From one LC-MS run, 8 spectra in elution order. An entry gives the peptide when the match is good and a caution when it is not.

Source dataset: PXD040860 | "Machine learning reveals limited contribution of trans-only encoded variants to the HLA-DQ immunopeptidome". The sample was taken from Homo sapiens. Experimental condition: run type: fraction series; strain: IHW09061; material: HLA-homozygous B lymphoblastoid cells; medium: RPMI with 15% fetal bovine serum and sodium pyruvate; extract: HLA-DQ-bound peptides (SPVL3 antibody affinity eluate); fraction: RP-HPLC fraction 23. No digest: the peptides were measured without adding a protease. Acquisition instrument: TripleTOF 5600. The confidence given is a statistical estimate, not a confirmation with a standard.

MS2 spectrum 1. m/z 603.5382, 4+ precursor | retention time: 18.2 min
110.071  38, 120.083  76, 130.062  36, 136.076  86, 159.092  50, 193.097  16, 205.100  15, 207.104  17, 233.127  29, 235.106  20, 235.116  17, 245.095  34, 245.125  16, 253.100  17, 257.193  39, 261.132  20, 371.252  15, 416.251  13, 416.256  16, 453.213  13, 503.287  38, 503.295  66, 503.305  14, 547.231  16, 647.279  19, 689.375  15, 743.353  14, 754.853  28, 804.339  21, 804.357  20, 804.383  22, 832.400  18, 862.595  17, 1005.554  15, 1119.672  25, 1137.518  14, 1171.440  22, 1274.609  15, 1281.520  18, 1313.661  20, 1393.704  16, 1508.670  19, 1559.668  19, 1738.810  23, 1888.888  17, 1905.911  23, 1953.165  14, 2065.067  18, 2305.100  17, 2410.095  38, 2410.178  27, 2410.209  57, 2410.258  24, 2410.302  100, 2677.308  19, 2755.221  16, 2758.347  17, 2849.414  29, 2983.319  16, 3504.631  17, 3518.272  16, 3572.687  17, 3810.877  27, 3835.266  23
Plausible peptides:
- YPPM(ox)PAMVPHHGFEDWSQIR (50%)
- YPPMPAM(ox)VPHHGFEDWSQIR (35%)
Fragment assignments (top candidate): y3+ +QIR 416.256, y4+ +S 503.295, y5+ +W 689.375, y10+ 1274.609, y12++ +PH 754.853, y13++ +V 804.383, y14+ +M 1738.810, b7+ 804.339, b10+ +VPH 1137.518, b14++ 804.357, y16-H2O+ 1888.888, a2+ 233.127, H immonium 110.071, F immonium 120.083, Y immonium 136.076, W immonium 159.092

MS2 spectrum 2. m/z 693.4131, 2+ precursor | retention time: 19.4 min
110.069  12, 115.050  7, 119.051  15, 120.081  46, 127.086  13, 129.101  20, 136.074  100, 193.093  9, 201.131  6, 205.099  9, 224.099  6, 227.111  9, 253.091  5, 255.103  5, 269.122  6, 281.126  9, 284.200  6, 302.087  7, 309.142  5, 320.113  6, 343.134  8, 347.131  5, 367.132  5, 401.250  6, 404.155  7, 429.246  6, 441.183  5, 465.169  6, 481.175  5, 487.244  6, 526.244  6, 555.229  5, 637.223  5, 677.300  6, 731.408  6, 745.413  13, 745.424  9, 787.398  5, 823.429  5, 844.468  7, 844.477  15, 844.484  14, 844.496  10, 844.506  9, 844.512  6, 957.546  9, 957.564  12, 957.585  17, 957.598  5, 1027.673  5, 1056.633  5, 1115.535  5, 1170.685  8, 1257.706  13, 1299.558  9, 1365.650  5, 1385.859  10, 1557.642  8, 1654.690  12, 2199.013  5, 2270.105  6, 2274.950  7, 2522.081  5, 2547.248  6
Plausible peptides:
- KSNVIVALARDSL (90%)
Modified residues: none
Formula: C60H108N18O19
Backbone bonds with an ion: 6 of 12
Fragment assignments: y7+ 745.424, y8+ +V 844.484, y9+ +I 957.564, y10+ +V 1056.633, y11+ +N 1170.685, y12+ +S 1257.706, b4+ 429.246, a4+ 401.250

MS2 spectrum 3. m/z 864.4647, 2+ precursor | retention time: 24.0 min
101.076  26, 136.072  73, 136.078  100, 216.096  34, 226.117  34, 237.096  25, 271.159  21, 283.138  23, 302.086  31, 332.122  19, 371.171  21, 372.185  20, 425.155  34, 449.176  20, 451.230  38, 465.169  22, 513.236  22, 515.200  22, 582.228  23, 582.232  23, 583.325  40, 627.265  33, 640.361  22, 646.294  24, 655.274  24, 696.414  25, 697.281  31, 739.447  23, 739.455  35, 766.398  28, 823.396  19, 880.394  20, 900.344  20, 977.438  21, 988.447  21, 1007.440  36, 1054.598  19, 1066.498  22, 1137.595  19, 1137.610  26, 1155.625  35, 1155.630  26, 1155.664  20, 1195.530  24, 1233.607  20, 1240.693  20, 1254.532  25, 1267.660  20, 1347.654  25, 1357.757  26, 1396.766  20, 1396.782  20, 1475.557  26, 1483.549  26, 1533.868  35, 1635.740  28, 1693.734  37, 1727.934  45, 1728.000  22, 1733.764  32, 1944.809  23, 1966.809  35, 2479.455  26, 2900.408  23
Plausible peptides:
- RNQLALATWTIQGAAN (90%)
Modified residues: none
Formula: C75H122N24O23
Backbone bonds with an ion: 4 of 15
Fragment assignments: b5+ 583.325, b6+ +L 696.414, b10+ 1155.625, b12+ +IQ 1396.766, b10-H2O+ 1137.610

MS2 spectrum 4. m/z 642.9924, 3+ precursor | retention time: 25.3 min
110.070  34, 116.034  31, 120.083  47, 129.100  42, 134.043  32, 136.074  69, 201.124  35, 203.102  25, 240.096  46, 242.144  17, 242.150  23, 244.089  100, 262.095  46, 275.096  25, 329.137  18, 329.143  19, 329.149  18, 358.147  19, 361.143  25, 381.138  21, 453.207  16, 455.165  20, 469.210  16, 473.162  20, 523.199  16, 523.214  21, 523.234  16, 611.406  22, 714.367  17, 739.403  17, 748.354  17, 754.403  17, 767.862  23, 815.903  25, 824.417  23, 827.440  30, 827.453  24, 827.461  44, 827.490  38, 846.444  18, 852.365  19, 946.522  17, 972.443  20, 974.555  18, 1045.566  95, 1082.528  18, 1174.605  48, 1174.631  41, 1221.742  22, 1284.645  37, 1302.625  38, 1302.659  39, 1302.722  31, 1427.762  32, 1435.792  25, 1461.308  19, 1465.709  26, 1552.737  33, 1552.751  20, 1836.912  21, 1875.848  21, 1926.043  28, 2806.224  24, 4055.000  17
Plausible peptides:
- LAAKNLTDFAEQYSIQD (90%)
Modified residues: none
Formula: C85H131N21O30
Backbone bonds with an ion: 7 of 16
Fragment assignments: y1+ +D 134.043, b8+ 827.461, b10+ +FA 1045.566, b11+ +E 1174.605, b12+ +Q 1302.659, b13+ +Y 1465.709, b14+ +S 1552.751, y1-H2O+ 116.034, y2-H2O+ 244.089, b12-H2O+ 1284.645, b14-H2O++ 767.862, b15-H2O++ 824.417, internal-AEQ 329.143, F immonium 120.083, Y immonium 136.074

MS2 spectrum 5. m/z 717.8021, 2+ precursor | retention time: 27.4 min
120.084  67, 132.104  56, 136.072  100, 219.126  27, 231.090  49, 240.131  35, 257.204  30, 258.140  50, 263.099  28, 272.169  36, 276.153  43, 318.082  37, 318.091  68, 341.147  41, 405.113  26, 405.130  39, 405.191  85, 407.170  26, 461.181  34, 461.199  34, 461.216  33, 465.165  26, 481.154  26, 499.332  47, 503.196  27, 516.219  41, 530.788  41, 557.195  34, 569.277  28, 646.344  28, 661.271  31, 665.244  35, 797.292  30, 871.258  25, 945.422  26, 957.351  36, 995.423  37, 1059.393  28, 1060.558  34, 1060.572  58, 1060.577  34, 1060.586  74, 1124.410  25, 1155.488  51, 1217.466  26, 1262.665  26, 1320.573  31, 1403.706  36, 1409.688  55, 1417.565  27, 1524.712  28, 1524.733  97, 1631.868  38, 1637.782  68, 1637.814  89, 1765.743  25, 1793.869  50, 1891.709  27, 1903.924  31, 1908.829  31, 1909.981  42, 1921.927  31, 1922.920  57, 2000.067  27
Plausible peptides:
- SDDYTTFDDVGSL (90%)
Modified residues: none
Formula: C61H87N13O27
Backbone bonds with an ion: 4 of 12
Fragment assignments: y1+ +L 132.104, y3+ +GS 276.153, b3+ +SDD 318.091, b4+ +Y 481.154, y3-H2O+ 258.140, b6-H2O+ 665.244

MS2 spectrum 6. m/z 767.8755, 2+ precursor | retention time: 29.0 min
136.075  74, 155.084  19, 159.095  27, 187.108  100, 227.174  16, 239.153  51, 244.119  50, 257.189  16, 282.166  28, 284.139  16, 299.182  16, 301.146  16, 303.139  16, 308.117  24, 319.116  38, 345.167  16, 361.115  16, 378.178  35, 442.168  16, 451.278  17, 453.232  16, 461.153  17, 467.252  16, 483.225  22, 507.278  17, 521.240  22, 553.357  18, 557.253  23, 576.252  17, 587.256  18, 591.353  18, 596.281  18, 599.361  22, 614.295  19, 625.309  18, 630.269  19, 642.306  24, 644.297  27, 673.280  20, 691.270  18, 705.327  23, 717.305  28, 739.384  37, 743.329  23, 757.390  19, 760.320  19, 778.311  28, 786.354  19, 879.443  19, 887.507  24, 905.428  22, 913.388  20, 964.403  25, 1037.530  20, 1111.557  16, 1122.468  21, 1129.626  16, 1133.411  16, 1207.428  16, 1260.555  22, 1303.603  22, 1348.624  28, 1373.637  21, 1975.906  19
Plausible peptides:
- VSLLGTWSDTSSGGPA (90%)
Modified residues: none
Formula: C66H103N17O25
Backbone bonds with an ion: 8 of 15
Fragment assignments: y4+ 301.146, y7+ +TSS 576.252, y8+ +D 691.270, y9+ +S 778.311, y10+ +W 964.403, y12+ +GT 1122.468, b2+ +VS 187.108, b14+ 1348.624, y8-H2O+ 673.280, y9-H2O+ 760.320

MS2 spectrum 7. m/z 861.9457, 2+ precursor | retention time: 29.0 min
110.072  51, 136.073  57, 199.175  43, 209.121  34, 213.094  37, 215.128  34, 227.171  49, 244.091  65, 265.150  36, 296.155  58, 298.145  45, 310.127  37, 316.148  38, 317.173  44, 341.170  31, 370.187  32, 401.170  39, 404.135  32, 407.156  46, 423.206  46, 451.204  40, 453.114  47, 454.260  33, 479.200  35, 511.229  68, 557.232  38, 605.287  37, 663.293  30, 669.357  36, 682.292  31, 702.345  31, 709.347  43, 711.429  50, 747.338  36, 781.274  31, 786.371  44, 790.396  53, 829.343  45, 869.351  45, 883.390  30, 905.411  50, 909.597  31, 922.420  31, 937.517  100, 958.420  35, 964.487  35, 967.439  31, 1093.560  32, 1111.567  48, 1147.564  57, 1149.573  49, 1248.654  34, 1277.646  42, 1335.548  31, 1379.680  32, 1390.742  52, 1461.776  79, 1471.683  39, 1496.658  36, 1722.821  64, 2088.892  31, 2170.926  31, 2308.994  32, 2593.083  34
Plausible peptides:
- LLEMLSLHPDVAAAEN (90%)
Modified residues: none
Formula: C75H123N19O25S
Backbone bonds with an ion: 5 of 15
Fragment assignments: y8+ 786.371, b2+ +LL 227.171, b8+ 937.517, b11+ +PDV 1248.654, b13+ +AA 1390.742, b14+ +A 1461.776, y2-H2O+ 244.091, y9-H2O+ 905.411, b6-H2O+ 669.357, H immonium 110.072

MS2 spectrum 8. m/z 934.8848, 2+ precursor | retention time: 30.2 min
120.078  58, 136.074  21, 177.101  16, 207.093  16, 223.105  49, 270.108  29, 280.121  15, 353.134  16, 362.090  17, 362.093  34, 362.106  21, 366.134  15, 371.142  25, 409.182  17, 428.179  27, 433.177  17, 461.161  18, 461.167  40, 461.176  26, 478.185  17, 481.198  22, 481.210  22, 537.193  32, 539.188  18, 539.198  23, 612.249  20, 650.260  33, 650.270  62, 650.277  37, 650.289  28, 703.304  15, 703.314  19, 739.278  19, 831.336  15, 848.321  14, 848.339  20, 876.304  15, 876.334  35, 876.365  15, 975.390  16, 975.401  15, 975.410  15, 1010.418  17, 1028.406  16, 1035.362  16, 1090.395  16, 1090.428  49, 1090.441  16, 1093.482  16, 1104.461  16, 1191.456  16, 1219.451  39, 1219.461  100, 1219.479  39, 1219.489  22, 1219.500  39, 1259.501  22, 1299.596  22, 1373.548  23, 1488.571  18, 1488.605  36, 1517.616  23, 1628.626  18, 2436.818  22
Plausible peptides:
- DDMVFMHVDEPGDTGFG (99%)
Modified residues: none
Formula: C80H113N19O29S2
Backbone bonds with an ion: 10 of 16
Fragment assignments: y2+ +FG 223.105, y7+ 650.277, b3+ +DDM 362.106, b4+ +V 461.167, b6+ +FM 739.278, b7+ +H 876.334, b8+ +V 975.410, b9+ +D 1090.428, b10+ +E 1219.479, b12+ +PG 1373.548, b13+ +D 1488.571, y5-H2O+ 478.185, y10-H2O+ 975.401, b15-H2O+ 1628.626, a4+ 433.177, a7+ 848.339, internal-PGD 270.108, internal-PGDTG 428.179, F immonium 120.078